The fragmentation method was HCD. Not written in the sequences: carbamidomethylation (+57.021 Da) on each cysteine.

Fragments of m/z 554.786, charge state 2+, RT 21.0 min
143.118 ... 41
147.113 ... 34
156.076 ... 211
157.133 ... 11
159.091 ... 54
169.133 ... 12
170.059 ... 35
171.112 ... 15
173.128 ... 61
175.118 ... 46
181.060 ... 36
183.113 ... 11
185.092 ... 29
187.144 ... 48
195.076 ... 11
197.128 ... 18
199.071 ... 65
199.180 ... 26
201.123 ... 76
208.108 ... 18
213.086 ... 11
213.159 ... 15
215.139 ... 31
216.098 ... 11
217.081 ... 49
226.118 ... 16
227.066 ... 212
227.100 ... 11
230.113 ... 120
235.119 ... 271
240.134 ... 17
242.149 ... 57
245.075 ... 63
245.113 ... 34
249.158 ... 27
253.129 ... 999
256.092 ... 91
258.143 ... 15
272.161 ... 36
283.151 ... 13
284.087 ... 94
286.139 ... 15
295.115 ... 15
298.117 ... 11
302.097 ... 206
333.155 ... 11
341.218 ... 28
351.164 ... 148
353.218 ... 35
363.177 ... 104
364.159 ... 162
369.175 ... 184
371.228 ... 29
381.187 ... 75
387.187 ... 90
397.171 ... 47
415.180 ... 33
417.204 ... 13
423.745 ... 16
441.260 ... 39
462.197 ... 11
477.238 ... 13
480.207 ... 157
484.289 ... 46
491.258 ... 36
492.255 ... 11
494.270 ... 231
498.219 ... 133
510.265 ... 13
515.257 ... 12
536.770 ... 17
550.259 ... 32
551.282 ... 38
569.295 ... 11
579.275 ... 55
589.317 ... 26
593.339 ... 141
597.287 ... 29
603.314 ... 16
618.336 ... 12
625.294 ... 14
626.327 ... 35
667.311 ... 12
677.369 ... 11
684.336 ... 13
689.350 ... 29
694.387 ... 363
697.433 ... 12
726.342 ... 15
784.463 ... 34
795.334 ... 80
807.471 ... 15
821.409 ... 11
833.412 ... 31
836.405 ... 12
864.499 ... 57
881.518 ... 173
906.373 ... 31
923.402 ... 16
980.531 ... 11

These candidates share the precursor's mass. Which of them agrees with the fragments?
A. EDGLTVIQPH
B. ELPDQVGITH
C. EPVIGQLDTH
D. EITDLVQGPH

A, that is, EDGLTVIQPH.

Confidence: 99%
Matched peaks: 156.076 [y1]; 253.129 [y2]; 381.187 [y3]; 494.270 [y4]; 593.339 [y5]; 694.387 [y6]; 807.471 [y7]; 864.499 [y8]; 245.075 [b2]; 302.097 [b3]; 415.180 [b4]; 235.119 [y2-H2O]; 363.177 [y3-H2O]; 364.159 [y3-NH3]; 423.745 [y8-H2O^2+]; 227.066 [b2-H2O]; 284.087 [b3-H2O]; 397.171 [b4-H2O]; 498.219 [b5-H2O]; 597.287 [b6-H2O]; 217.081 [a2]; 387.187 [a4]; 143.118 [internal GL-CO]; 171.112 [internal GL]; 173.128 [internal TV-CO]; 183.113 [internal TV-H2O]; 187.144 [internal LT-CO]; 197.128 [internal LT-H2O]; 201.123 [internal TV]; 213.159 [internal VI]; 215.139 [internal LT]; 226.118 [internal QP]; 242.149 [internal IQ]; 272.161 [internal GLT]; 286.139 [internal DGL]; 341.218 [internal VIQ]; 371.228 [internal GLTV]